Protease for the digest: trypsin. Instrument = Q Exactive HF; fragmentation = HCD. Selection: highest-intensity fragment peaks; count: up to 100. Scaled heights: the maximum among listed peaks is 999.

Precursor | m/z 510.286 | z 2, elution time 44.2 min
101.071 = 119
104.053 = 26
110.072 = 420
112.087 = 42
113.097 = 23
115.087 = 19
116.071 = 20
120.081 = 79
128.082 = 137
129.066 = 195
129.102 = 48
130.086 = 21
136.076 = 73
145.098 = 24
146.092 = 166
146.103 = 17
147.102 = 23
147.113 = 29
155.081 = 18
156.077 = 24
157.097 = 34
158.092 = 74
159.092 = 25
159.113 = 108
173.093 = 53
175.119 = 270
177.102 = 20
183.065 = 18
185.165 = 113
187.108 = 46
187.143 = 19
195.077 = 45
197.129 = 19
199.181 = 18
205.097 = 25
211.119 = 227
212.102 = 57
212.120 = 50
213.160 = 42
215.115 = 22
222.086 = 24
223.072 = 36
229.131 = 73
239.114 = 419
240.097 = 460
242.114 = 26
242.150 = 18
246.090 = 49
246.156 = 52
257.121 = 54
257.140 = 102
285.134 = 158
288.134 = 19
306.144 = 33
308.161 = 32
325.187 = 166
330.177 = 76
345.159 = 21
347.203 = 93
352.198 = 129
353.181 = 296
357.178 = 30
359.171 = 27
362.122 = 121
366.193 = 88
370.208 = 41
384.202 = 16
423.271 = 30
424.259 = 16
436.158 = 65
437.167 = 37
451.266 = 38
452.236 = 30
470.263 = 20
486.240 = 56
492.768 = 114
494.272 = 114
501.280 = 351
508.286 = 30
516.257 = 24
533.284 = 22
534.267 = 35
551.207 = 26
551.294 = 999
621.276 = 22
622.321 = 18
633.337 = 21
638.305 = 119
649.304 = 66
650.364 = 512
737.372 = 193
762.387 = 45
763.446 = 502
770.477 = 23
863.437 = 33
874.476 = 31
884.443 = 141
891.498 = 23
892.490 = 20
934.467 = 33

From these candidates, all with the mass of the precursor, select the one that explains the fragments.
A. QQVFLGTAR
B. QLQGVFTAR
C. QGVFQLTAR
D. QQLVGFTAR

Selected: D, QQLVGFTAR.

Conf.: high
Peak annotations: 101.071 a1; 112.087 immonium R-NH3; 120.081 immonium F; 129.102 VG-CO internal; 145.098 TA-CO internal; 155.081 TA-H2O internal; 157.097 VG internal; 158.092 y1-NH3; 173.093 TA internal; 175.119 y1; 177.102 GF-CO internal; 185.165 LV-CO internal; 205.097 GF internal; 213.160 LV internal; 229.131 a2; 239.114 b2-H2O; 240.097 b2-NH3; 242.150 QL internal; 246.156 y2; 257.121 b2; 288.134 GFT-H2O internal; 306.144 GFT internal; 330.177 y3-NH3; 347.203 y3; 352.198 b3-H2O; 353.181 b3-NH3; 370.208 b3; 451.266 b4-H2O; 494.272 y4; 501.280 parent-H2O^2; 508.286 b5-H2O; 533.284 y5-H2O; 534.267 y5-NH3; 551.294 y5; 633.337 y6-NH3; 650.364 y6; 763.446 y7; 874.476 y8-NH3; 891.498 y8